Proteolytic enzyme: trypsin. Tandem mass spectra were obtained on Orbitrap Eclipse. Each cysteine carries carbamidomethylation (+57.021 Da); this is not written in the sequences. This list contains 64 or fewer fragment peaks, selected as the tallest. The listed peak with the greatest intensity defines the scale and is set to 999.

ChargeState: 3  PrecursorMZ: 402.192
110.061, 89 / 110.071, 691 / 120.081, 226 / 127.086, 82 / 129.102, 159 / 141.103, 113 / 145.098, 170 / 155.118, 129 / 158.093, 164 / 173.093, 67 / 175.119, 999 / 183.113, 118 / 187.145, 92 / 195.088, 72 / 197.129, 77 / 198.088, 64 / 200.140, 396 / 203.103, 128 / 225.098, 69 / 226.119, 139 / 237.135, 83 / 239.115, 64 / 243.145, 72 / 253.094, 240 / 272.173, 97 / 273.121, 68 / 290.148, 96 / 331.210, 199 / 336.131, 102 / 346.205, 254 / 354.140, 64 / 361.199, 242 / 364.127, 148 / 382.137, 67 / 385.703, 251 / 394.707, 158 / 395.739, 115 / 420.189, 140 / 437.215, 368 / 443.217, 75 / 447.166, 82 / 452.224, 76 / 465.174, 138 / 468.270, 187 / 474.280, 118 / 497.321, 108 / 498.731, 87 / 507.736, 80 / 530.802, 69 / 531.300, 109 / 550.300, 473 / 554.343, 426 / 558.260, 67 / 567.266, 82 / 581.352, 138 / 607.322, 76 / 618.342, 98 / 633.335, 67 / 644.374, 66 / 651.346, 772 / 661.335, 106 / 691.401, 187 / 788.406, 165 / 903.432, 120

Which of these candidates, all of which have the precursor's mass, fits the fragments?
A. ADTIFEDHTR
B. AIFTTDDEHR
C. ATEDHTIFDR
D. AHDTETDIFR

The answer is C. Matched b and y ions by option: 2 for A, 2 for B, 11 for C and 5 for D.

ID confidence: firm, 99%
Annotation: 175.12 -> y1, 290.15 -> y2, 437.22 -> y3, 550.30 -> y4, 651.35 -> y5, 788.41 -> y6, 394.71 -> y6^2, 903.43 -> y7, 452.22 -> y7^2, 567.27 -> y9^2, 173.09 -> b2, 158.09 -> y1-17, 273.12 -> y2-17, 420.19 -> y3-17, 633.34 -> y5-18, 385.70 -> y6-18^2, 443.22 -> y7-18^2, 507.74 -> y8-18^2, 558.26 -> y9-18^2, 145.10 -> a2, 225.10 -> DH-28 internal, 239.12 -> HT internal, 253.09 -> DH internal, 336.13 -> DHT-18 internal, 354.14 -> DHT internal, 364.13 -> EDH-18 internal, 382.14 -> EDH internal, 110.07 -> H immonium, 120.08 -> F immonium